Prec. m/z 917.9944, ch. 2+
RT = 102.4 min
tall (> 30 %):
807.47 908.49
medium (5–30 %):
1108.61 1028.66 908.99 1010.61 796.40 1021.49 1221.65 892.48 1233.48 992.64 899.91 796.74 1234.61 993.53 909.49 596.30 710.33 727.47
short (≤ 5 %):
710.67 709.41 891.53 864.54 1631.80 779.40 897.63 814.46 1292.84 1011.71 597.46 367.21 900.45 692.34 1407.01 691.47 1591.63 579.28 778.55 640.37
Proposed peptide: TTLLNALSLTPGGGTAYGK [99%]
Formula: C81H135N21O27
Error: -5.1 ppm
Matched intensity: 77%
Backbone bonds with an ion: 9 of 18
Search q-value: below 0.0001
Measured neutral mass: 1833.974 Da
Order taken from the database: T1-N5, G12-A16, G18-K19
Matched peaks:
- 367.21: y(3)+
- 579.28: y(6)-NH3+
- 692.34: y(8)-H2O+
- 709.41: b(7)-H2O+
- 710.33: y(8)+
- 727.47: b(7)+
- 796.40: b(8)-H2O+
- 807.47: y(9)+
- 814.46: b(8)+
- 891.53: y(10)-NH3+
- 908.49: y(10)+
- 908.99: precursor-H2O++
- 1010.61: b(10)-H2O+
- 1021.49: y(11)+
- 1028.66: b(10)+
- 1108.61: y(12)+
- 1221.65: y(13)+
- 1292.84: y(14)+
- 1631.80: b(17)+

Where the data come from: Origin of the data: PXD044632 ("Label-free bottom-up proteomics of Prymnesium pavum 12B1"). The analysed material came from Prymnesium parvum. The sample: strain: 12B1; material: lyophilized cell pellet; extract: tryptic peptides (urea/SDS lysate). Cleaved with trypsin. Recorded with CID fragmentation (instrument: Orbitrap Fusion). MS2 resolution: low (0.5 m/z tolerance).